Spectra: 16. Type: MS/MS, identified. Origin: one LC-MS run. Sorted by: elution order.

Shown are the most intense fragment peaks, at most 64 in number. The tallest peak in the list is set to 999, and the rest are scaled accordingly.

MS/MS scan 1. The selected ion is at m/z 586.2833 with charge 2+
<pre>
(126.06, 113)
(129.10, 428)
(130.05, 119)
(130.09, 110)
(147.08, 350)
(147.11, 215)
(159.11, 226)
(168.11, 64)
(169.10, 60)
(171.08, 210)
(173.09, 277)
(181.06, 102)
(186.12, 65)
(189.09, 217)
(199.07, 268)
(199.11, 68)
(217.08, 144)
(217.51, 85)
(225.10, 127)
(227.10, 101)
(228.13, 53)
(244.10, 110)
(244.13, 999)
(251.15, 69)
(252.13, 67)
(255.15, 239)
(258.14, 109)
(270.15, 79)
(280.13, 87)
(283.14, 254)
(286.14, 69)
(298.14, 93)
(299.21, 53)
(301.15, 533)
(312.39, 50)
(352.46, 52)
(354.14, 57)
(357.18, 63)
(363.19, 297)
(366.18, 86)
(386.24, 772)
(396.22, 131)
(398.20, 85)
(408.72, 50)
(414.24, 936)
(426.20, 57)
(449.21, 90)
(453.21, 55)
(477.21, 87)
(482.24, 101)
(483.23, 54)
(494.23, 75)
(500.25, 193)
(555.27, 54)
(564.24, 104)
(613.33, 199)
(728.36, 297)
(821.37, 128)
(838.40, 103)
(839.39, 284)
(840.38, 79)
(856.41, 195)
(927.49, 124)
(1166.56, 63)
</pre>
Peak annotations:
147.11,y1 +K
363.19,y3 +SE
500.25,y4 +H
613.33,y5 +L
728.36,y6 +D
856.41,y7 +Q
217.08,b2 +ES
129.10,y1-H2O
130.09,y1-NH3
258.14,y2-H2O
482.24,y4-H2O
838.40,y7-H2O
839.39,y7-NH3
199.07,b2-H2O
298.14,b3-H2O
426.20,b4-H2O
189.09,a2
354.14,internal-HSE
357.18,internal-QDL
366.18,internal-DLH
453.21,internal-DLHS
494.23,internal-QDLH
Candidate: ESVQDLHSEK (confidence 99%)

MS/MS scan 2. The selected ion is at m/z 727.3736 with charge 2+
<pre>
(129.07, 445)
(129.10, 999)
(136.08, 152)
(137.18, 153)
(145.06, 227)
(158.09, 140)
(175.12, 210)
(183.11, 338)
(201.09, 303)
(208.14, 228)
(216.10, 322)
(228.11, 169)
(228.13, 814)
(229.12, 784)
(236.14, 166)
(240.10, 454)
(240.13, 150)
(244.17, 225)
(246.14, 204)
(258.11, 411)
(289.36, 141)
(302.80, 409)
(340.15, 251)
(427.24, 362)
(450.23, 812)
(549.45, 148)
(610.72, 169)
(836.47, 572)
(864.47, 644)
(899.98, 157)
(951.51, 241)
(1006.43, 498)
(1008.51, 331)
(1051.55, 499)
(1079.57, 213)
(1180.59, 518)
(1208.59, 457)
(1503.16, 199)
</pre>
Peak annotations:
246.14,y2 +QV
427.24,b4
864.47,b9
951.51,b10 +S
1008.51,b11 +G
1079.57,b12 +A
1208.59,b13 +E
228.13,y2-H2O
229.12,y2-NH3
129.10,a2
836.47,a9
1051.55,a12
240.10,internal-GAE-H2O
258.11,internal-GAE
Candidate: GVNRPSGPVSGAEQV (confidence 90%)

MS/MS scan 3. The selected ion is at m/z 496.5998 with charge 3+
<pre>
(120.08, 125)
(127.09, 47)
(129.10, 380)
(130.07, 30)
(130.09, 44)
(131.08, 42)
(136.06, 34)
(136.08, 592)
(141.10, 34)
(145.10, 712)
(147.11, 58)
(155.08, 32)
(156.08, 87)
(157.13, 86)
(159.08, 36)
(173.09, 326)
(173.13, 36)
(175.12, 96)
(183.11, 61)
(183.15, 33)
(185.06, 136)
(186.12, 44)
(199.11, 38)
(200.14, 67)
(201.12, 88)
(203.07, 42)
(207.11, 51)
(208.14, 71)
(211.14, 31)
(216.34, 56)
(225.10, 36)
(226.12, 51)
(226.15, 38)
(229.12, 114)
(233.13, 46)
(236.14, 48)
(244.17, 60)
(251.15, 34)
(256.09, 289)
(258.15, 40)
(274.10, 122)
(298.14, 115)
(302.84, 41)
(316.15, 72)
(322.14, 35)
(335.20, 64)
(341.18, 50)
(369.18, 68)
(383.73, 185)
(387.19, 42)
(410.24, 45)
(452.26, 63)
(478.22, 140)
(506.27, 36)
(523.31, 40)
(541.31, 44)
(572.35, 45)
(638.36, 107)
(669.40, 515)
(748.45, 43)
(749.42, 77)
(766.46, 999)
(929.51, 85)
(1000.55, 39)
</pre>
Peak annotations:
147.11,y1 +K
244.17,y2 +P
572.35,y5 +TRA
669.40,y6 +P
335.20,y6++
766.46,y7 +P
383.73,y7++
929.51,y8 +Y
1000.55,y9 +A
173.09,b2 +TA
129.10,y1-H2O
130.09,y1-NH3
226.15,y2-H2O
748.45,y7-H2O
749.42,y7-NH3
155.08,b2-H2O
145.10,a2
131.08,internal-SA-CO
159.08,internal-SA
185.06,internal-DS-H2O
199.11,internal-PT
201.12,internal-LD-CO
203.07,internal-DS
229.12,internal-LD
256.09,internal-DSA-H2O
274.10,internal-DSA
298.14,internal-LDS-H2O
316.15,internal-LDS
452.26,internal-PPTR
136.08,Y immonium
Candidate: TALDSAYPPTRAPK (confidence 99%)

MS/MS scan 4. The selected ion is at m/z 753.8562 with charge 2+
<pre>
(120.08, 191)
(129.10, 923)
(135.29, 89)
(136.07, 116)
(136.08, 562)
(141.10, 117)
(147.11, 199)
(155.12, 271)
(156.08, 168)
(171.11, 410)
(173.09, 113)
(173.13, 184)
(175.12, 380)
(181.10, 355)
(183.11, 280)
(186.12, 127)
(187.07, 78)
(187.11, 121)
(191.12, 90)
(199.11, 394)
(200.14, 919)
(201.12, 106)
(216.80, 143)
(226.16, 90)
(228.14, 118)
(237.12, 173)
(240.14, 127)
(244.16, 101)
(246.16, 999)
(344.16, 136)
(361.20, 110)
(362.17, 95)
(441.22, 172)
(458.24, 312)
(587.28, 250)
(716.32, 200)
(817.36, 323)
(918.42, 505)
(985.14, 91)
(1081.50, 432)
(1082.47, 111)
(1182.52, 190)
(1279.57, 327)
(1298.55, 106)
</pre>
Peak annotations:
175.12,y1 +R
246.16,y2 +A
458.24,y4 +PD
587.28,y5 +E
716.32,y6 +E
817.36,y7 +T
918.42,y8 +T
1081.50,y9 +Y
1182.52,y10 +T
1279.57,y11 +P
228.14,b2 +NL
344.16,y3-NH3
441.22,y4-NH3
200.14,a2
171.11,internal-PT-CO
181.10,internal-PT-H2O
187.07,internal-DA
199.11,internal-PT
362.17,internal-PTY
136.08,Y immonium
Candidate: NLPTYTTEEPDAR (confidence 99%)

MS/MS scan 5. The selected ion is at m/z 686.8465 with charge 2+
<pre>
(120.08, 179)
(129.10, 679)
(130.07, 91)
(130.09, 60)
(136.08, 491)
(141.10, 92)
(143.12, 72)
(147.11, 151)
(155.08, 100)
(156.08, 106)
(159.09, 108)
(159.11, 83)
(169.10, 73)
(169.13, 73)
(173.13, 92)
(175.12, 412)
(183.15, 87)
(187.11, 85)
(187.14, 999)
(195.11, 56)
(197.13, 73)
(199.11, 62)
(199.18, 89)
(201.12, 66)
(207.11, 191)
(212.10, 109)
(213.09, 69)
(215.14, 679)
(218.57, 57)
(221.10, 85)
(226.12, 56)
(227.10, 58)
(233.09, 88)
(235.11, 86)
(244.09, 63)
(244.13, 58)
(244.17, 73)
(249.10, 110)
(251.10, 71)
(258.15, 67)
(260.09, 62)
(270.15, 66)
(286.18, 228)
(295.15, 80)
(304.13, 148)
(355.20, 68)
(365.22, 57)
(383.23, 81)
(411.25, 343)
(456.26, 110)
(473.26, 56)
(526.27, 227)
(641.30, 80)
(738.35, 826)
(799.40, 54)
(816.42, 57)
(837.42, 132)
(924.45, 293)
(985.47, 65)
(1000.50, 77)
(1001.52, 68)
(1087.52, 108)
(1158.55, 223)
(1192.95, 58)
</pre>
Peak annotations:
175.12,y1 +R
411.25,y3 +VH
526.27,y4 +D
641.30,y5 +D
738.35,y6 +P
837.42,y7 +V
924.45,y8 +S
1087.52,y9 +Y
1158.55,y10 +A
215.14,b2 +TL
286.18,b3 +A
295.15,y2-NH3
197.13,b2-H2O
187.14,a2
159.11,internal-SV-CO
169.10,internal-SV-H2O
187.11,internal-SV
213.09,internal-PD
233.09,internal-YS-H2O
251.10,internal-YS
136.08,Y immonium
Candidate: TLAYSVPDDVHR (confidence 99%)

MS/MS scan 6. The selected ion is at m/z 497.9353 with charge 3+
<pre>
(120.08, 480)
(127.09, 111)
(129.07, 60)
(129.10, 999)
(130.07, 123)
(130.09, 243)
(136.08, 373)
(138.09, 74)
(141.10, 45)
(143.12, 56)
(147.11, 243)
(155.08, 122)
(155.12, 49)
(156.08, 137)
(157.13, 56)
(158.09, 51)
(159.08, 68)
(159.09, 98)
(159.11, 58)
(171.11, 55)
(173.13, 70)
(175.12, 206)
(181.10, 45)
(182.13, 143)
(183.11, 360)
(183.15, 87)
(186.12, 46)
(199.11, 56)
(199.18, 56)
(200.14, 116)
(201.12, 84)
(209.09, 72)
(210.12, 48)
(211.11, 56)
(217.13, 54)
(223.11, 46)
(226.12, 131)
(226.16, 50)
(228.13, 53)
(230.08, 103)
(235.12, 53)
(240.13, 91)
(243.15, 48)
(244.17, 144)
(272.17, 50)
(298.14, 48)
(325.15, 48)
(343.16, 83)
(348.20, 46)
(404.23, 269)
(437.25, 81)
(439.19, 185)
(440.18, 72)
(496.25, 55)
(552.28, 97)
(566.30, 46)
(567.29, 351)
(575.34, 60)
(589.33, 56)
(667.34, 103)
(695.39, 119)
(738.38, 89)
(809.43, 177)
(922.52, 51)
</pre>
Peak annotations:
404.23,y4
567.29,y5 +Y
695.39,y6 +K
348.20,y6++
809.43,y7 +N
922.52,y8 +I
228.13,b2 +QV
210.12,b2-H2O
211.11,b2-NH3
325.15,b3-NH3
439.19,b4-H2O
440.18,b4-NH3
552.28,b5-H2O
200.14,a2
343.16,internal-NDL
136.08,Y immonium
Candidate: QVNDLINKYGTRA (confidence 99%)

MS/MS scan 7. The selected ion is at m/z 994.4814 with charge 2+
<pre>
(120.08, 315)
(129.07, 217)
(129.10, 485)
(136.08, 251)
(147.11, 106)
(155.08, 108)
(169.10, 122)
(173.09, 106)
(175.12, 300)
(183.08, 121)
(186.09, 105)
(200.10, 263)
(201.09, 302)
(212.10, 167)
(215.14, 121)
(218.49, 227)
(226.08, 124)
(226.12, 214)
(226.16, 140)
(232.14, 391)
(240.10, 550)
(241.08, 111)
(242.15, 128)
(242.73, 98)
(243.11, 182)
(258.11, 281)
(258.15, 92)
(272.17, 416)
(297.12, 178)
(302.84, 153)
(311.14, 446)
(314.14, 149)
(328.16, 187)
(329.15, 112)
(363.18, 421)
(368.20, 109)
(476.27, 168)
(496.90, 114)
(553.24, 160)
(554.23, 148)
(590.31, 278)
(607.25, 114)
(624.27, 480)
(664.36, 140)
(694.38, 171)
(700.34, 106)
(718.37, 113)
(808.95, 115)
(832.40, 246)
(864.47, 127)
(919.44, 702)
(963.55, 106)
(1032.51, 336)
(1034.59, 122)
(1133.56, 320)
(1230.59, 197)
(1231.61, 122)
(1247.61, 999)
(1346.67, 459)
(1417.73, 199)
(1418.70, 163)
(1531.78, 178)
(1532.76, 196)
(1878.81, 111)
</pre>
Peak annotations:
175.12,y1 +R
232.14,y2 +G
363.18,y3 +M
476.27,y4 +L
590.31,y5 +N
718.37,y6 +Q
832.40,y7 +N
919.44,y8 +S
1032.51,y9 +L
1133.56,y10 +T
1247.61,y11 +N
1346.67,y12 +V
1417.73,y13 +A
1531.78,y14 +N
258.11,b2 +EQ
329.15,b3 +A
1230.59,y11-NH3
240.10,b2-H2O
241.08,b2-NH3
311.14,b3-H2O
553.24,b5-H2O
554.23,b5-NH3
624.27,b6-H2O
186.09,internal-NA
200.10,internal-QA
215.14,internal-TL
243.11,internal-QN
328.16,internal-QAQ
Candidate: EQAQNAVNTLSNQNLMGR (confidence 99%)

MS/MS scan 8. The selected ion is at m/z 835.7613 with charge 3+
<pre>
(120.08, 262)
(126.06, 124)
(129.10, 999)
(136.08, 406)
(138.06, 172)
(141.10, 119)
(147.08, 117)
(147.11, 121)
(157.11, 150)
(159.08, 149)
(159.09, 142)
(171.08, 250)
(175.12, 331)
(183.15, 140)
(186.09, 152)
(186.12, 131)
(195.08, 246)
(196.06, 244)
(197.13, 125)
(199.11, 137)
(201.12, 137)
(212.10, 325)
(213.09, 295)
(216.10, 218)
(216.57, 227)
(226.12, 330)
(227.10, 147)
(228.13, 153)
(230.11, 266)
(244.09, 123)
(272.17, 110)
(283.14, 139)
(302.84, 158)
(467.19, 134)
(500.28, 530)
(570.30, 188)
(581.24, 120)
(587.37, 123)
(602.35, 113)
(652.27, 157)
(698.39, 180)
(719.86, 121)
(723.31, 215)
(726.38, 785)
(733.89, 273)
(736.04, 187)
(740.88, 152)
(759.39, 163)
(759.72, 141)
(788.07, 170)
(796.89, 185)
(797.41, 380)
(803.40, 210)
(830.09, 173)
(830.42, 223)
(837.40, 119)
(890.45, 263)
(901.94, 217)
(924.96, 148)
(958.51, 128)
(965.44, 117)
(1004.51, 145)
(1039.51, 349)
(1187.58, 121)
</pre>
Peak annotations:
230.11,y2 +NP
733.89,y13++
890.45,y16++ +PTD
186.12,b3++ +RIT
500.28,b4 +E
726.38,b6 +PE
1039.51,b9 +PTD
740.88,b12++ +RER
212.10,y2-H2O
213.09,y2-NH3
283.14,y3-H2O
796.89,b13-NH3++
698.39,a6
830.09,prec-NH3+++
Candidate: RITEPEPTDREREPLLNSAANP (confidence 90%)

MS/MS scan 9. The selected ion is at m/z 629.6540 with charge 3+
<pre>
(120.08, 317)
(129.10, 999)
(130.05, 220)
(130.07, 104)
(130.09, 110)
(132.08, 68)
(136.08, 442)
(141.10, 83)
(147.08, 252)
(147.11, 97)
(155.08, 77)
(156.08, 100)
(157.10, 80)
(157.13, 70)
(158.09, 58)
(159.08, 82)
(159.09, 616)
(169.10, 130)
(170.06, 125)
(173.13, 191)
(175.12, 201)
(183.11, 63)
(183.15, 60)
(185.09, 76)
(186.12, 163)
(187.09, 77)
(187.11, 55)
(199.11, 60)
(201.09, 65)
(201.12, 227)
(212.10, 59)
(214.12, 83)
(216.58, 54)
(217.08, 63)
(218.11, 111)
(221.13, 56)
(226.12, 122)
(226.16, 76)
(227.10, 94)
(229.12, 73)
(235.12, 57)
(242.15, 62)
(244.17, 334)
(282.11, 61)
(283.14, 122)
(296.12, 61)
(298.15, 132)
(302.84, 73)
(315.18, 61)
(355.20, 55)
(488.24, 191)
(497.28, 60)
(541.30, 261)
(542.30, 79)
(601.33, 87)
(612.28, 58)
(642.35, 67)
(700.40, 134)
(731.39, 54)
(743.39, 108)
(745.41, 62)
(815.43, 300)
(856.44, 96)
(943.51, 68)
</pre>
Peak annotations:
147.11,y1 +K
244.17,y2 +P
187.11,y3++ +E
541.30,y5 +PA
642.35,y6 +T
743.39,y7 +T
315.18,b2 +WK
158.09,b2++
129.10,y1-H2O
130.09,y1-NH3
226.16,y2-H2O
355.20,y3-H2O
159.09,W immonium
Candidate: WKNVLDADTTTTPAEPK (confidence 90%)

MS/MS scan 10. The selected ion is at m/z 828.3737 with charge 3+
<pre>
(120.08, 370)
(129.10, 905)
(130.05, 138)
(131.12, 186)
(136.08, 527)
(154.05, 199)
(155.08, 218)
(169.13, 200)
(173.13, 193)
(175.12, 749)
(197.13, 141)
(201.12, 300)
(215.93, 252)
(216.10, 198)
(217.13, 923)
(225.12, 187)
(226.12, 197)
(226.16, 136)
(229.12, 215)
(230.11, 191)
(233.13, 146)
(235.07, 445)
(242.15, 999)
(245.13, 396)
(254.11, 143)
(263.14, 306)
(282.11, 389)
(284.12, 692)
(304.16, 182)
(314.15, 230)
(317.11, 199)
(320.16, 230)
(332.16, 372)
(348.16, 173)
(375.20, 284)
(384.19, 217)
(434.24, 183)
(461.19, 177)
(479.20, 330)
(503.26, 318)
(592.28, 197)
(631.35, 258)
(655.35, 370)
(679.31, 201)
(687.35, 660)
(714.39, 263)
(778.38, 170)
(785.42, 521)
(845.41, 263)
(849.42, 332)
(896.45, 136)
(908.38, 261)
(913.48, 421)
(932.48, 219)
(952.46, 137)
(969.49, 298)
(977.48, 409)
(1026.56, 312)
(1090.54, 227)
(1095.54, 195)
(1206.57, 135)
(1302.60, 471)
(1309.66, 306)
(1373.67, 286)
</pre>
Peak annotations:
175.12,y1 +R
304.16,y2 +E
375.20,y3 +A
503.26,y4 +Q
631.35,y5 +K
778.38,y6 +M(+15.99)
849.42,y7 +A
977.48,y8 +Q
1373.67,y12
687.35,y12++
845.41,y15++ +SND
714.39,y6-CH4SO
785.42,y7-CH4SO
913.48,y8-CH4SO
282.11,b3-H2O
284.12,internal-DPA
314.15,internal-SPF-H2O
317.11,internal-SND
332.16,internal-SPF
479.20,internal-PFSM(+15.99)
592.28,internal-PFSM(+15.99)I
679.31,internal-PFSM(+15.99)IS
120.08,F immonium
Candidate: DSPFSM(+15.99)ISNDPADIQAM(+15.99)KQAER (confidence 90%)

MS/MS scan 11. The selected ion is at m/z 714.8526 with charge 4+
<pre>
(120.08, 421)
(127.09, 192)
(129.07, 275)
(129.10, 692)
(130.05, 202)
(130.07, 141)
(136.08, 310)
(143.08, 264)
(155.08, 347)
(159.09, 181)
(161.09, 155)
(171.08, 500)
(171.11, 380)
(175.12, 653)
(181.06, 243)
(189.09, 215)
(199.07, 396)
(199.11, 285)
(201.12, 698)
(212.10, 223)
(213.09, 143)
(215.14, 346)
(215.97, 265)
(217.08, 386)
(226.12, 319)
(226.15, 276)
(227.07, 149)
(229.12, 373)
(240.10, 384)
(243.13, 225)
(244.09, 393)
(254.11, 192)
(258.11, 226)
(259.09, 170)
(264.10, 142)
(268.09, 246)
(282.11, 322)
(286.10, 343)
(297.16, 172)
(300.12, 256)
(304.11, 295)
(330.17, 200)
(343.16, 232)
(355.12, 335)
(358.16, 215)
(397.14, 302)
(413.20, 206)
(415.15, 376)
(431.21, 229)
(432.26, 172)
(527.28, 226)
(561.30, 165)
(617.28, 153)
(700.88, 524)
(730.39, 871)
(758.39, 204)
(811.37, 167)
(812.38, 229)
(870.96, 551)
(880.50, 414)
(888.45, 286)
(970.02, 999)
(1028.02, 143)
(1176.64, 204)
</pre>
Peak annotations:
175.12,y1 +R
432.26,y3 +KE
561.30,y4 +E
700.88,y11++
758.39,y12++ +D
870.96,y14++ +PK
970.02,y16++ +PT
130.05,b1 +(+42.01)-S
217.08,b2 +S
199.07,b2-H2O
300.12,b3-H2O
415.15,b4-H2O
812.38,b15-NH3++
189.09,a2
286.10,internal-STD-H2O
304.11,internal-STD
330.17,internal-TDL
358.16,internal-DLE
Candidate: (+42.01)-SSTDLEQDPTPKDIAQRELEEKER (confidence 90%)

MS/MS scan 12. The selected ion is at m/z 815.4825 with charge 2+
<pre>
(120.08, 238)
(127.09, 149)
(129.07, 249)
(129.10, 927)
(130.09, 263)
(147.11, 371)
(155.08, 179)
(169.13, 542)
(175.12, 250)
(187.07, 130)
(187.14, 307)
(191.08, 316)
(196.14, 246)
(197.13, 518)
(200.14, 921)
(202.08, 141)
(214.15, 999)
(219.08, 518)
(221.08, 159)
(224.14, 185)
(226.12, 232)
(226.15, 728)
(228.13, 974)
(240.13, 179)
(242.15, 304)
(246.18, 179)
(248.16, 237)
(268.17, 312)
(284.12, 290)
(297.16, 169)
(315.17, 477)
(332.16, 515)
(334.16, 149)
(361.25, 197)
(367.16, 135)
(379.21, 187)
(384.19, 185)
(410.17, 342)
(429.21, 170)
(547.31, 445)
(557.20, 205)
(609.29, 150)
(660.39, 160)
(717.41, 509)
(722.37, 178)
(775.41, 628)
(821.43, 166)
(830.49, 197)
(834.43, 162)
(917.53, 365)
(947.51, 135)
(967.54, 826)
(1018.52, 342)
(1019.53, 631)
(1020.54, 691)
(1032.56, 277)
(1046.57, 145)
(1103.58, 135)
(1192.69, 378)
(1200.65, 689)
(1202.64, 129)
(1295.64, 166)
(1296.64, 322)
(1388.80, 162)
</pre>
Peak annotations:
147.11,y1 +K
246.18,y2 +V
967.54,y9
1192.69,y11 +PK
1388.80,y13 +PV
242.15,b2 +QI
129.10,y1-H2O
130.09,y1-NH3
224.14,b2-H2O
214.15,a2
Candidate: QIPVPKPGPDEILVK (confidence 90%)

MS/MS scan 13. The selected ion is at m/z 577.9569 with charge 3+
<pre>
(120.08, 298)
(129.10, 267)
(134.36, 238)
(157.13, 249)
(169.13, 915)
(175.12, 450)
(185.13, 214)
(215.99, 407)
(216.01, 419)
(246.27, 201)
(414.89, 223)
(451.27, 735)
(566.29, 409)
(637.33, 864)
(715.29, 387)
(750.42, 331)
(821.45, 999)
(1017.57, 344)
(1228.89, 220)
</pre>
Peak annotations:
175.12,y1 +R
451.27,y3 +IY
566.29,y4 +D
637.33,y5 +A
750.42,y6 +L
821.45,y7 +A
1017.57,y9 +PV
715.29,b7
129.10,a2
Candidate: VGDEDAQPVALADIYR (confidence 90%)

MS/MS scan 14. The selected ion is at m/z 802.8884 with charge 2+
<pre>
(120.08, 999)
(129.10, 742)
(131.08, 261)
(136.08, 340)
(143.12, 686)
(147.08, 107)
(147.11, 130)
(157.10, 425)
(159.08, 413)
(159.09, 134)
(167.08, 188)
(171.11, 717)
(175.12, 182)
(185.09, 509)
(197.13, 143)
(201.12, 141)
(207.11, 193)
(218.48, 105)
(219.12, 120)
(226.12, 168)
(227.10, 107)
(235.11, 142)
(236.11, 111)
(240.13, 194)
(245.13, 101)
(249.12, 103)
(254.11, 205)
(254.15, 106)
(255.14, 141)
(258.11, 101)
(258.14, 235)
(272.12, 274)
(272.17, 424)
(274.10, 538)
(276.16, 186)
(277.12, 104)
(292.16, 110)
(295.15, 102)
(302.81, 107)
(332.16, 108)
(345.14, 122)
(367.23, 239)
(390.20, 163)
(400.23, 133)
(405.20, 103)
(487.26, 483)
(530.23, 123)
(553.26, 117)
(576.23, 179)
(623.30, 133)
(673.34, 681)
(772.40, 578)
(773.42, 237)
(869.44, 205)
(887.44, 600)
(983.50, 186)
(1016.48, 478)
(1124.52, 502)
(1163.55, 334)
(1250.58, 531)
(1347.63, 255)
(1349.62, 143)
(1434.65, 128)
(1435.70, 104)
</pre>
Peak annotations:
175.12,y1 +R
272.17,y2 +P
400.23,y3 +Q
487.26,y4 +S
673.34,y5 +W
772.40,y6 +V
887.44,y7 +D
1016.48,y8 +E
1163.55,y9 +F
1250.58,y10 +S
1347.63,y11 +P
1434.65,y12 +S
171.11,b2 +AV
258.14,b3 +S
255.14,y2-NH3
240.13,b3-H2O
143.12,a2
157.10,internal-SP-CO
167.08,internal-SP-H2O
185.09,internal-SP
207.11,internal-SF-CO
226.12,internal-QP
235.11,internal-SF
249.12,internal-FE-CO
254.11,internal-SPS-H2O
272.12,internal-SPS
277.12,internal-FE
332.16,internal-PSF
530.23,internal-EDVW
576.23,internal-PSFED
120.08,F immonium
159.09,W immonium
Candidate: AVSPSFEDVWSQPR (confidence 99%)

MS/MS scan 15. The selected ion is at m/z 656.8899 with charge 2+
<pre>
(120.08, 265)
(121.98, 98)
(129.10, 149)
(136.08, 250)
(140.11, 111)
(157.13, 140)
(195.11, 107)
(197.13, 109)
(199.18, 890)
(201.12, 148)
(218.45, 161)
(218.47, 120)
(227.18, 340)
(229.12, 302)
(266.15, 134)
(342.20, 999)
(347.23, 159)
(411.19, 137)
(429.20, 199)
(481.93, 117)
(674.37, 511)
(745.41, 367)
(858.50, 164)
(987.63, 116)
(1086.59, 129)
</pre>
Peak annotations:
347.23,y3 +TVK
674.37,y6 +PTE
745.41,y7 +A
858.50,y8 +L
1086.59,y10 +DL
227.18,b2 +LI
342.20,b3 +D
129.10,y1-H2O
199.18,a2
201.12,internal-TV
229.12,internal-ID
429.20,internal-PTET
Candidate: LIDLLAPTETVK (confidence 99%)

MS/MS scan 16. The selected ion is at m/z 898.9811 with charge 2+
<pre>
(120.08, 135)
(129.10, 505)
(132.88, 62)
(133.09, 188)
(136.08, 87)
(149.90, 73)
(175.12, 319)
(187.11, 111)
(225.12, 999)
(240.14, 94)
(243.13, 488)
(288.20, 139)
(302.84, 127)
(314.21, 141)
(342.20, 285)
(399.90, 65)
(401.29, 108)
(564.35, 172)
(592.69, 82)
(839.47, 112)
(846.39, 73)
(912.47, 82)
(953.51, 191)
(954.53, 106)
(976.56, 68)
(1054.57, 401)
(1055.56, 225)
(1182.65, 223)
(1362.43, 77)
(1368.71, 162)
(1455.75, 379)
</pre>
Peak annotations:
175.12,y1 +R
288.20,y2 +L
401.29,y3 +I
564.35,y4 +Y
839.47,y6 +FQ
953.51,y7 +N
1054.57,y8 +T
1182.65,y9 +K
1368.71,y11 +GE
1455.75,y12 +S
243.13,b2 +(+42.01)-SL
342.20,b3 +V
225.12,b2-H2O
314.21,a3
187.11,internal-VS
120.08,F immonium
136.08,Y immonium
Candidate: (+42.01)-SLVSGEKTNFQYILR (confidence 99%)

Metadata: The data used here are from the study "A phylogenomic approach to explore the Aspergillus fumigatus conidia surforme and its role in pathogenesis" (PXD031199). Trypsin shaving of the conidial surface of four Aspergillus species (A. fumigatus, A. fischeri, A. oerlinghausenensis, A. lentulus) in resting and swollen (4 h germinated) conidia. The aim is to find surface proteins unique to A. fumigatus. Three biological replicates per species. Digested with trypsin. Recorded on Q Exactive HF.